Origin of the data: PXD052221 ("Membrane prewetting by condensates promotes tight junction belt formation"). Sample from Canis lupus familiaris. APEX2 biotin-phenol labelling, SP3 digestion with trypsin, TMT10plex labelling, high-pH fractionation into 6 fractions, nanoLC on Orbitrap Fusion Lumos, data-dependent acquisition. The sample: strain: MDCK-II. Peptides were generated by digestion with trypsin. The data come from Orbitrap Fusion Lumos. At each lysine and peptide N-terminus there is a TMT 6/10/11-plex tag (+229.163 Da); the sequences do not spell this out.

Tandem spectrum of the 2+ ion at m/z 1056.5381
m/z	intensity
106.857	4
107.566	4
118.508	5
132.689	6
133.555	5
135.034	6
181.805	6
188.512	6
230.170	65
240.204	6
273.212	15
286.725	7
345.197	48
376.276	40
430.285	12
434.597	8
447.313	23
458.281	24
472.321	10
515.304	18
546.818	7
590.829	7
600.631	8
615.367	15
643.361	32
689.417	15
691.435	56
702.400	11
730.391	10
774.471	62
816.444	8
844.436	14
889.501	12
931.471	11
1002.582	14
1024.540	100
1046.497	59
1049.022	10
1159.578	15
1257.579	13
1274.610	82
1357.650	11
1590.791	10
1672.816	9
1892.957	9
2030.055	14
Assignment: DLGQSNSDLDM(ox)PFAK (99%)
Theoretical neutral mass: 2111.0611 Da
Mass error: +0.3 ppm
Matched intensity: 82%
Bond coverage: 13 of 14
Protein match: PPFIA binding protein 1 (PPFIBP1, A0A8C0Z1S3)
Residues: 657-671
Taxon: Canis lupus
Peaks accounted for: 230.170 (whole tag); 345.197 (b1); 376.276 (y1); 430.285 (a2); 447.313 (y2); 458.281 (b2); 515.304 (b3); 615.367 (a4); 643.361 (b4); 691.435 (y4); 702.400 (a5); 730.391 (b5); 774.471 (y5-CH4SO); 816.444 (a6); 844.436 (b6); 889.501 (y6-CH4SO); 931.471 (b7); 1002.582 (y7-CH4SO); 1024.540 (p-CH4SO 2+); 1046.497 (b8); 1159.578 (b9); 1257.579 (b10-NH3); 1274.610 (b10); 1357.650 (b11-CH4SO); 1590.791 (y13-CH4SO)